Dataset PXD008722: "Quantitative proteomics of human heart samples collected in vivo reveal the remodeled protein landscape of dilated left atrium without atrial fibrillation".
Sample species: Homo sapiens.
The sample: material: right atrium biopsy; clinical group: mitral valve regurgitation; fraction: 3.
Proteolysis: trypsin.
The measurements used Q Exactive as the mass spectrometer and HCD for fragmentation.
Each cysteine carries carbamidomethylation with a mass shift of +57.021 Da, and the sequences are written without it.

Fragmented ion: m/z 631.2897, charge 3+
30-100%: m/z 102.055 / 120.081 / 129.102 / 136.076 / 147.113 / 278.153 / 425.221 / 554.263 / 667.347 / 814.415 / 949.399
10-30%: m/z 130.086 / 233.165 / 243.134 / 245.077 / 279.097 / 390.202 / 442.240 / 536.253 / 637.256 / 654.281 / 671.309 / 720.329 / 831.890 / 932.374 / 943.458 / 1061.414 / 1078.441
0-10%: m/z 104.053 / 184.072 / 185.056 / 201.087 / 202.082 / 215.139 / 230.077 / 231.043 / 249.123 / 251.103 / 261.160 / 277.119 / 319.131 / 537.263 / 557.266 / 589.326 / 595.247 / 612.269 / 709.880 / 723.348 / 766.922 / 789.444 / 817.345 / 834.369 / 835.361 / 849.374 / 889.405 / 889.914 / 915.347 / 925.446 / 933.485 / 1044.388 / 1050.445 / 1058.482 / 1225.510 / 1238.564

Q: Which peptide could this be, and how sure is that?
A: NDGRIDYDEFLEFMK
Confidence: 0.99
Not ruled out: none

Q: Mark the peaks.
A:
mz,ion
102.055,E immonium
104.053,M immonium
120.081,F immonium
129.102,y1-18
130.086,y1-17
136.076,Y immonium
147.113,y1
202.082,a2
215.139,int. LE-28
230.077,b2
233.165,int. FL-28
243.134,int. LE
245.077,int. DE
249.123,int. EF-28
251.103,int. DY-28
261.160,int. FL
277.119,int. EF
278.153,y2
279.097,int. DY
390.202,int. EFL
425.221,y3
442.240,int. DGRI
536.253,y4-18
554.263,y4
654.281,b6-17
667.347,y5
671.309,b6
814.415,y6
817.345,b7-17
831.890,y13^2
834.369,b7
889.405,y14^2
889.914,y14^2 iso1
925.446,y7-18
932.374,b8-17
943.458,y7
949.399,b8
1050.445,a9
1058.482,y8
1061.414,b9-17
1078.441,b9
1225.510,b10